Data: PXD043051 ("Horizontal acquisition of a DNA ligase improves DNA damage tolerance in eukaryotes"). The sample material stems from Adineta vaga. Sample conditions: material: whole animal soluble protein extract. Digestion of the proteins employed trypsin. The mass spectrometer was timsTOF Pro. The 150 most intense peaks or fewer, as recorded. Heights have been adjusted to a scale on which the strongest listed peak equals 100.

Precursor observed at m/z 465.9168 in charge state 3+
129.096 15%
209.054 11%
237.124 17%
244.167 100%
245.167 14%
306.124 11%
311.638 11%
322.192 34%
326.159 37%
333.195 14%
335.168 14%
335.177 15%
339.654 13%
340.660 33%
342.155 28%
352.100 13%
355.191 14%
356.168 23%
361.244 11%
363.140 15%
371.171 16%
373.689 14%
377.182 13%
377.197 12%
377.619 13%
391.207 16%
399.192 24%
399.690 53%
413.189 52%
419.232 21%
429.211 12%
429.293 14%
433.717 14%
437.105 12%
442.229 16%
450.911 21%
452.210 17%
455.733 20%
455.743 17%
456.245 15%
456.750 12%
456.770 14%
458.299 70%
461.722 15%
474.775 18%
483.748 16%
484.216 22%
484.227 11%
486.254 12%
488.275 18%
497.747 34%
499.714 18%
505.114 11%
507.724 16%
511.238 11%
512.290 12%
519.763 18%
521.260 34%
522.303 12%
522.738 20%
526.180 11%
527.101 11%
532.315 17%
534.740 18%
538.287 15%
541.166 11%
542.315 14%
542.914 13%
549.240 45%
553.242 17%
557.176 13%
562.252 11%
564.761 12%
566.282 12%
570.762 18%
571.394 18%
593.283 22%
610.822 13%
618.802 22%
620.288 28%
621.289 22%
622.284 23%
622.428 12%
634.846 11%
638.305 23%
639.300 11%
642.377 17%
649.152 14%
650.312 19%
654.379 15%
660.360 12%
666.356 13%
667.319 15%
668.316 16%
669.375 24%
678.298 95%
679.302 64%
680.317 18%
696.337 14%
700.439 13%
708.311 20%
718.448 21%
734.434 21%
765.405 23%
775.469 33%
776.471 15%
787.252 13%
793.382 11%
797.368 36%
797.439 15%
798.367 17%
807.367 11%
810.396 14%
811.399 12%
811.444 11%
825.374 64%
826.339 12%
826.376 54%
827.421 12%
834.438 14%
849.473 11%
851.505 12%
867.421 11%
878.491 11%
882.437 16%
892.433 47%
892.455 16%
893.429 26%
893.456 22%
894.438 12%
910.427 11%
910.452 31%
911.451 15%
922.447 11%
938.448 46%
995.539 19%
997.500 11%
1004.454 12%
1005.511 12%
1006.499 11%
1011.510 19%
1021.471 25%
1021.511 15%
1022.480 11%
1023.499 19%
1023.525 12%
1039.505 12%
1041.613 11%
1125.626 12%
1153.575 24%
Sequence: WSVQ[Ammonia-loss]HGFITIPK [0.50]
Measured neutral mass: 1394.729 Da
Ions assigned:
  244.167 y2
  245.167 y2 13C
  339.654 b6 2+
  342.155 int(HGF)
  413.189 b7 2+
  419.232 int(GFIT)
  456.770 y8 2+
  458.299 y4
  484.216 b4
  512.290 y9 2+
  571.394 y5
  678.298 b6
  679.302 b6 13C
  700.439 y6-H2O
  718.448 y6
  775.469 y7
  776.471 y7 13C
  807.367 b7-H2O
  825.374 b7
  826.376 b7 13C
  938.448 b8
  1011.510 a9
  1021.471 b9-H2O
  1022.480 b9-H2O 13C
  1039.505 b9